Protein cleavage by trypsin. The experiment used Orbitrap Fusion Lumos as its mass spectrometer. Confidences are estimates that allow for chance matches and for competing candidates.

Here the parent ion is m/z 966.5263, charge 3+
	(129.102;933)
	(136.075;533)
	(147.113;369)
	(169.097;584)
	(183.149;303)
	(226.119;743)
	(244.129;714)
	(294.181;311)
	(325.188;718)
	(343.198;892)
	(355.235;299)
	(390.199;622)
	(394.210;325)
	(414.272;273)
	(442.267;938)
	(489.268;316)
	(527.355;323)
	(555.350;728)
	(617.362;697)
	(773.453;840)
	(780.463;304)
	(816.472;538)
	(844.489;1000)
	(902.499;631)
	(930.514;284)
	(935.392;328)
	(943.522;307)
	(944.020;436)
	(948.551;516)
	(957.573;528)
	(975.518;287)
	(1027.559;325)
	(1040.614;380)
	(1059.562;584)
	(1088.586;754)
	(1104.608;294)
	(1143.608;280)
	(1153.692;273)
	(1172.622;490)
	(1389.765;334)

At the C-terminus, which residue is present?
Lysine, written K.

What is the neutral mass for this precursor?
Result 2896.557 Da; calc: (m/z − 1.00728) × 3.

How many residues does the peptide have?
Its length is 27 residues.

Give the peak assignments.
147.11 [y1], 390.20 [y3], 489.27 [y4], 617.36 [y5], 773.45 [y7], 844.49 [y8], 957.57 [y9], 1104.61 [y10], 975.52 [y17^2+], 1059.56 [y19^2+], 1143.61 [y21^2+], 244.13 [b2], 343.20 [b3], 442.27 [b4], 555.35 [b5], 780.46 [b8], 948.55 [b10], 129.10 [y1-H2O], 1040.61 [y10-CH4SO], 1153.69 [y11-CH4SO], 943.52 [y17-CH4SO^2+], 1027.56 [y19-CH4SO^2+], 226.12 [b2-H2O], 325.19 [b3-H2O], 414.27 [a4], 527.36 [a5], 169.10 [int. PA], 136.08 [Imm-Y], 944.02 [y17-CH4SO^2+ M+1]

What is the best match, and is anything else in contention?
DKVVIGPAPAPITEYELM[Oxidation]IAGVKVNEK
Match confidence: 99%

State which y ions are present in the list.
y1, y3, y4, y5, y7, y8, y9, y10, y17, y19 and y21.

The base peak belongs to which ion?
Ion y8 is the peak at m/z 844.489: the last 8 residues (AGVKVNEK), charge 1+.